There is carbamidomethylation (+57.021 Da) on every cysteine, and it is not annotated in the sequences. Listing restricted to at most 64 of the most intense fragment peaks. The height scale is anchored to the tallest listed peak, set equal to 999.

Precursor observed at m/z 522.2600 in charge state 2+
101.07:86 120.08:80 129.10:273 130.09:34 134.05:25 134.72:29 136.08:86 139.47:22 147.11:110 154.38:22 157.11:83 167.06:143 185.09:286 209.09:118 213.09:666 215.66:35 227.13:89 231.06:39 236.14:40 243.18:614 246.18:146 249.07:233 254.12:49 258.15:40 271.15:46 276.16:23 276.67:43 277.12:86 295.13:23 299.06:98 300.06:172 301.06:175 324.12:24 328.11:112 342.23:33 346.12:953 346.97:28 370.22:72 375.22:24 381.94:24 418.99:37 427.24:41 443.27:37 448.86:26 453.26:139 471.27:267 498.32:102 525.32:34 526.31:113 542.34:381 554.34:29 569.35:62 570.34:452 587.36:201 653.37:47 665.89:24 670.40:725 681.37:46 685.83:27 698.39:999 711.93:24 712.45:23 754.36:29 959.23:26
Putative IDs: {"RNVTVQPDD": 0.99}
PTMs: none | Theoretical neutral mass: 1042.5043 Da | Error: +1.1 ppm | Intensity explained: 53% | Bond coverage: 7 of 8 | From protein: Coatomer subunit beta (Copb1, Q9JIF7) | Taxon: Mus musculus | Neutral mass: 1042.505 Da | Specificity: one end was not made by the enzyme | Order taken from the database: R1-N2
Annotated peaks: 134.05 is y1, 249.07 is y2, 346.12 is y3, 271.15 is b2, 370.22 is b3, 471.27 is b4, 236.14 is b4^2+, 570.34 is b5, 698.39 is b6, 231.06 is y2-18, 328.11 is y3-18, 254.12 is b2-17, 453.26 is b4-18, 227.13 is b4-18^2+, 276.67 is b5-18^2+, 681.37 is b6-17, 342.23 is a3, 443.27 is a4, 542.34 is a5, 670.40 is a6, 101.07 is imm(Q)

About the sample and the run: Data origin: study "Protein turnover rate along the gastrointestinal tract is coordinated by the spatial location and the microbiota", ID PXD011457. Sampled organism(s): Mus musculus. Sample details: fraction: SAX fraction pH 3. The peptides come from proteins digested with trypsin. Precursor fragmentation: HCD.